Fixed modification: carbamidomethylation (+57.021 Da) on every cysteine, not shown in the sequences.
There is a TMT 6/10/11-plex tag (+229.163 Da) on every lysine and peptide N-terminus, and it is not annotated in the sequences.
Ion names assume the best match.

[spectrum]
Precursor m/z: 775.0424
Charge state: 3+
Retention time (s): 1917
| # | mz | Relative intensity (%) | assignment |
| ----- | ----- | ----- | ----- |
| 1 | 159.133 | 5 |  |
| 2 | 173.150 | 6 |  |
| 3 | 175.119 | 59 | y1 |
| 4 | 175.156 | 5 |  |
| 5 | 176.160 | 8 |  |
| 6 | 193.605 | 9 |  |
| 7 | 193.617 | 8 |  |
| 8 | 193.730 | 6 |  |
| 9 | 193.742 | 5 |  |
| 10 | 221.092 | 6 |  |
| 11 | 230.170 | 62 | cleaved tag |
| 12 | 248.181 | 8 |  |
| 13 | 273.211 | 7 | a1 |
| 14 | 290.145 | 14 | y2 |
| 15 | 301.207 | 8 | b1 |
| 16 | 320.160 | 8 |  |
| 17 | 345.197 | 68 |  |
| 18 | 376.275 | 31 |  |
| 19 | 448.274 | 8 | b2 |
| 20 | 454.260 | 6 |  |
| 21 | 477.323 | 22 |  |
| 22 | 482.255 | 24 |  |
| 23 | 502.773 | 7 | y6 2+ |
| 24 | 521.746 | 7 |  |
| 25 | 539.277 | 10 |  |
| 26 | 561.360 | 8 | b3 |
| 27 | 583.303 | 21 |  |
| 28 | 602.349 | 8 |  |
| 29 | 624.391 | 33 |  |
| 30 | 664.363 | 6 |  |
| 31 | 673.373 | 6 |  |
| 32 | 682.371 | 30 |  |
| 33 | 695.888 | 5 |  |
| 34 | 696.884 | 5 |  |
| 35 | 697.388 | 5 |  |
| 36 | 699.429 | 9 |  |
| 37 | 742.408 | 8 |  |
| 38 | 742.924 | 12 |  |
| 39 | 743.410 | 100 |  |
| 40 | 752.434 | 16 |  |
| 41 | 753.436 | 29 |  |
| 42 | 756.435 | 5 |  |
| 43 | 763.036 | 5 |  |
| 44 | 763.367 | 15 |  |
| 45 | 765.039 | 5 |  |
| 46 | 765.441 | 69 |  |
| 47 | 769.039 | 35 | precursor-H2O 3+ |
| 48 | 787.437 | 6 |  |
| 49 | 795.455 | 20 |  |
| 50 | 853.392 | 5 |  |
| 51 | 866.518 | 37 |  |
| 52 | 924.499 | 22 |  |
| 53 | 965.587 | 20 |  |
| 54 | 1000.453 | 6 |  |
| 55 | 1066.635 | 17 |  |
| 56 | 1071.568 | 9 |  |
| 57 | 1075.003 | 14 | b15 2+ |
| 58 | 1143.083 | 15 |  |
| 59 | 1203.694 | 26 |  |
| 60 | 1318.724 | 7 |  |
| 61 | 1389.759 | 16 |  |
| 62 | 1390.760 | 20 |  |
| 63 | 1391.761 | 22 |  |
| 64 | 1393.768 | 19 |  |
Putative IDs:
1) AFISSGYNPDKPMEDR and a calcium ion in place of two protons (+37.947 Da), position not fixed by the fragments: 0.40
2) something unlisted: 0.60
Observed mass: 2322.105 Da

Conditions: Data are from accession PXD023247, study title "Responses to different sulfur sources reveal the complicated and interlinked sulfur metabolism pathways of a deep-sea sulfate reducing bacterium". Organism: Oceanidesulfovibrio marinus. Sample conditions: run type: fraction series; strain: CS1; material: cells. Cleaved with trypsin. Note that the data were acquired on Q Exactive Plus with HCD fragmentation.